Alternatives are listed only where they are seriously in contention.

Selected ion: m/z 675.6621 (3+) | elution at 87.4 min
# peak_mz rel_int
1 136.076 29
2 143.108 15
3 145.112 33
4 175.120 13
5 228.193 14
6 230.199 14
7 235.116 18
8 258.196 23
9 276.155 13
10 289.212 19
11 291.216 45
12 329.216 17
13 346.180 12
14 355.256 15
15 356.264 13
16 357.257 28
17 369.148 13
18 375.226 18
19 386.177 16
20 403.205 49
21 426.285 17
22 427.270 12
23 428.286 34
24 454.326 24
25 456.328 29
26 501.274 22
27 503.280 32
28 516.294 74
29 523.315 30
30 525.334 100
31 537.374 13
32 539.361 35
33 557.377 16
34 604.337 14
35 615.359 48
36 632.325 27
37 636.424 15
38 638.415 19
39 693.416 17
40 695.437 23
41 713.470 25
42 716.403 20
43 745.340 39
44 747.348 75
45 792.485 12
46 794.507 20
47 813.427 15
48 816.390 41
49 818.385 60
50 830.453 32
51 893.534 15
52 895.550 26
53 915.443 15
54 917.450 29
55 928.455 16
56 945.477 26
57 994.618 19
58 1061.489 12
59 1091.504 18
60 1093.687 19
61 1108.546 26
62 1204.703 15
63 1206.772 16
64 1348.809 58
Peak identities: imm(Y) (136.076) | y1 (175.120) | b1 (276.155) | y3 (346.180) | b2 (375.226) | y4-17 (386.177) | y4 (403.205) | b3 (503.280) | y5 (516.294) | y6 (615.359) | b4 (632.325) | y7 (716.403) | b5 (747.348) | y8-17 (813.427) | b6 (818.385) | y8 (830.453) | b7 (917.450) | y9-17 (928.455) | y9 (945.477) | y10-17 (1091.504) | y10 (1108.546)
Candidate: (+144.10)-MVQEDAVYDNTVLGGNR, confident
Formula: C82[13C]3H137N24[15N]O30S; Calculated monoisotopic mass: 2023.9755 Da; Cleavages seen: 15 of 16; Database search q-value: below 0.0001; Protein: Heterodisulfide reductase subunit B (DN052_09280, A0A2W1K1P5); Residues: 266-282
Probable second peptide in the scan: (+144.10)-IVVTVGLPHK(+144.10) (2+, m/z 675.94): y1 (291.216) | b4 (557.377) | y4 (638.415) | y5 (695.437) | b6 (713.470) | y6 (794.507) | y7 (895.550) | y8 (994.618) | y9 (1093.687)

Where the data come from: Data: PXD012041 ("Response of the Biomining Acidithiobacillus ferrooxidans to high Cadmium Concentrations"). Organism(s): Acidithiobacillus ferrooxidans ATCC 53993. Sample conditions: strain: ATCC 53993; material: cells; itraq mix: control (114), adapted to 100 mM CdSO4 (115), 60 min shock in 75 mM CdSO4 (116). Proteins were digested with trypsin. Run on TripleTOF 5600.